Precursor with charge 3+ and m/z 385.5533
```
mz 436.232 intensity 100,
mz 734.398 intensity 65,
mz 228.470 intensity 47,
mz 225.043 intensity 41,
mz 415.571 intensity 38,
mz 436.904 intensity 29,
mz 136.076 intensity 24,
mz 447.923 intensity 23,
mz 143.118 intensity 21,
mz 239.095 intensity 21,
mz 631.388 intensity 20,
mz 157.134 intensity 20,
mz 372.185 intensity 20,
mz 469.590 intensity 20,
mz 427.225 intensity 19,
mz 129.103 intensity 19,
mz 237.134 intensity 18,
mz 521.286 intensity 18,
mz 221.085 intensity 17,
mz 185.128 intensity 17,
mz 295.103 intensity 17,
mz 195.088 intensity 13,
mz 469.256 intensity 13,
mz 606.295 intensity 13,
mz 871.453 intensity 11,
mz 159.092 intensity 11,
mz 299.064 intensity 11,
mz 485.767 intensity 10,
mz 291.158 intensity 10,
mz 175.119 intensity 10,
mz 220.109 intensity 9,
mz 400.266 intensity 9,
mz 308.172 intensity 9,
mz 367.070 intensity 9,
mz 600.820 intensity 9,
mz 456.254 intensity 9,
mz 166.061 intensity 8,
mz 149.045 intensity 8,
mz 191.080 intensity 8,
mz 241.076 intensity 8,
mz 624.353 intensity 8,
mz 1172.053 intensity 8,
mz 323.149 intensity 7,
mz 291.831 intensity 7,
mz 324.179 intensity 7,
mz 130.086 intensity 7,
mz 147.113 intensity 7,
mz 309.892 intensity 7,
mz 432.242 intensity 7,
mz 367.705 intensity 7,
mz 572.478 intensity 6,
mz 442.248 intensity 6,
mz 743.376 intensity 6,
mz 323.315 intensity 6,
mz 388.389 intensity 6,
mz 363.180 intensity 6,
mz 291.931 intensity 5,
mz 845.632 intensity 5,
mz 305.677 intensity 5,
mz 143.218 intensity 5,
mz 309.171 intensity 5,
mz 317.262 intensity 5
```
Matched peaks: 436.232 -> y8²⁺; 734.398 -> y7; 631.388 -> y6; 157.134 -> a2; 427.225 -> y8-H2O²⁺; 129.103 -> y1-H2O; 521.286 -> y10²⁺; 185.128 -> b2; 469.256 -> b9²⁺; 871.453 -> y8; 485.767 -> y9²⁺; 291.158 -> y8³⁺; 308.172 -> int AVH; 324.179 -> y9³⁺; 130.086 -> y1-NH3; 147.113 -> y1; 367.705 -> y7²⁺
Proposed sequence: IAVHCTVRGAK
Posterior probability: 99%
Modified residues: none
Molecular formula: C49H87N17O13S
Calculated mass: 1153.6390 Da
Error: -0.8 ppm
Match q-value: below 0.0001
Organism: Homo sapiens
Measured neutral mass: 1153.638 Da

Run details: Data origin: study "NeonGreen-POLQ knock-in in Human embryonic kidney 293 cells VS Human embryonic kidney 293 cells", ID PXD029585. Species sampled: Homo sapiens. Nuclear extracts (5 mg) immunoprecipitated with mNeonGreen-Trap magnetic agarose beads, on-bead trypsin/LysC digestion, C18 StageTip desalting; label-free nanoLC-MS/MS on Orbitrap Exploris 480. The sample: strain: HEK-293T; material: nuclear extract; extract: mNeonGreen-Trap immunoprecipitation. The sample was digested using trypsin. Spectra from Orbitrap Exploris 480, fragmentation method HCD.